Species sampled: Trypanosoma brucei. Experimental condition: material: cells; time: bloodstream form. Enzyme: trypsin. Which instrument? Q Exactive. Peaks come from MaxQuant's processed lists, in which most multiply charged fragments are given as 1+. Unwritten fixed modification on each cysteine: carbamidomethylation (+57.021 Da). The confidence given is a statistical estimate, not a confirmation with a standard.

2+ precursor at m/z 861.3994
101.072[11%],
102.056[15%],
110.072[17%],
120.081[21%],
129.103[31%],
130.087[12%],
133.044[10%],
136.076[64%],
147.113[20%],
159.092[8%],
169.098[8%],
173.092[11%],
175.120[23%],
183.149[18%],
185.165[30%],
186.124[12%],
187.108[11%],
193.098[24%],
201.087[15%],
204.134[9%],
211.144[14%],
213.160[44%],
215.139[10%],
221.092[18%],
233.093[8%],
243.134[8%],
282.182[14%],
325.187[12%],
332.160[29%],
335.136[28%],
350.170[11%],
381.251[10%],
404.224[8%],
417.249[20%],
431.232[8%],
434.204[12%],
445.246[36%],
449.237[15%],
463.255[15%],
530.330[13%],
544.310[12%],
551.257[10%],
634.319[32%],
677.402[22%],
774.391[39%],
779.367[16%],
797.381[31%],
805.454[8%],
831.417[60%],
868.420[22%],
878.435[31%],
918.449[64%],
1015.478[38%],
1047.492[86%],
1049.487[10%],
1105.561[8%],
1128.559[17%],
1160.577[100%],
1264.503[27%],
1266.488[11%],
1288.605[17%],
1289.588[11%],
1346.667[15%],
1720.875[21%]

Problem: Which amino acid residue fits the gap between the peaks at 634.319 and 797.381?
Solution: A residue mass of 163.063, that of tyrosine (Y), matches the observed gap of 163.062.

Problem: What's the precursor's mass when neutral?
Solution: Neutral mass: 1720.784 Da; formula: (m/z − 1.00728) × 2.

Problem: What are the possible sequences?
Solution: GYNVCIFAYGQTGSGK
Match confidence: confident, 99%

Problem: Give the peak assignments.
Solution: 101.07: imm(Q), 120.08: imm(F), 129.10: y_1-H2O+, 130.09: y_1-NH3+, 133.04: imm(C(cam)), 136.08: imm(Y), 147.11: y_1+, 186.12: y_2-H2O+, 187.11: y_2-NH3+, 193.10: a_2+, 204.13: y_2+, 221.09: b_2+, 335.14: b_3+, 431.23: y_5-H2O+, 434.20: b_4+, 449.24: y_5+, 634.32: y_7+, 779.37: y_8-H2O+, 797.38: y_8+, 868.42: y_9+, 1015.48: y_10+, 1288.61: y_12+

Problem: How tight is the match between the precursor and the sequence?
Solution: Theoretical m/z 861.4012; mass error -2.1 ppm.

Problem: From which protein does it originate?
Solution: Kinesin-like protein (Tb10.61.1750, Q388B7), residues 561 to 576.